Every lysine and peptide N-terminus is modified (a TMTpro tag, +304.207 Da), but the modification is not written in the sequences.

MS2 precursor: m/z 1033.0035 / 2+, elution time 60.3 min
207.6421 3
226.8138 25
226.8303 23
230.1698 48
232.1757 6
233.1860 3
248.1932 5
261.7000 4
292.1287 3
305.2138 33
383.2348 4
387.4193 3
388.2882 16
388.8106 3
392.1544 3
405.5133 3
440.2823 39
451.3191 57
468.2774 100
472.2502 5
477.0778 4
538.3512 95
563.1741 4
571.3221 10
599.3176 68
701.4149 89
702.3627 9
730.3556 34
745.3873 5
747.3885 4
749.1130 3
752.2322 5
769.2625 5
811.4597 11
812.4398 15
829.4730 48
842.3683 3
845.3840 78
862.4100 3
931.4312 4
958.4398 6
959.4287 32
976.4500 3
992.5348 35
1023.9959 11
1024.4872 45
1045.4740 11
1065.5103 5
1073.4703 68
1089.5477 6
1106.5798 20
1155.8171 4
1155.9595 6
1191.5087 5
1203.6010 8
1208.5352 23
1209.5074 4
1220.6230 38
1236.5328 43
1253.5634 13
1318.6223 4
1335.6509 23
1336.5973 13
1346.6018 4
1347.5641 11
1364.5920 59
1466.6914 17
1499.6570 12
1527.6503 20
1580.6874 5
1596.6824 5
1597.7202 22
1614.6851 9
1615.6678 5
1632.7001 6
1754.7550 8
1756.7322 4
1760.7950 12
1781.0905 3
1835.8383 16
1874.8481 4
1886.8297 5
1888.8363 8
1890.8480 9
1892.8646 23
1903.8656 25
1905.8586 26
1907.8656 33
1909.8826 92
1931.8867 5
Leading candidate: YMMDNNYQYSK
Match probability: 99%
PTMs: only the fixed ones
Theoretical neutral mass: 2063.9942 Da
Explained intensity: 70%
Bonds covered: 10 of 10
Observed mass: 2063.992 Da
Fragment assignments:
int(YQ): 292.1287
cleaved tag: 305.2138
int(NNY): 392.1544
a1: 440.2823
y1: 451.3191
b1: 468.2774
y2: 538.3512
a2: 571.3221
b2: 599.3176
y3: 701.4149
a3: 702.3627
b3: 730.3556
y4-H2O: 811.4597
y4-NH3: 812.4398
y4: 829.4730
b4: 845.3840
a5: 931.4312
b5: 959.4287
y5: 992.5348
precursor-H2O++: 1023.9959
precursor-NH3++: 1024.4872
a6: 1045.4740
b6: 1073.4703
y6-NH3: 1089.5477
y6: 1106.5798
y7-NH3: 1203.6010
a7: 1208.5352
y7: 1220.6230
b7: 1236.5328
y8-NH3: 1318.6223
y8: 1335.6509
a8: 1336.5973
b8-NH3: 1347.5641
b8: 1364.5920
y9: 1466.6914
a9: 1499.6570
b9: 1527.6503
b10-H2O: 1596.6824
y10: 1597.7202
b10: 1614.6851

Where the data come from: Enzyme: trypsin. The measurements were made on Orbitrap Fusion Lumos.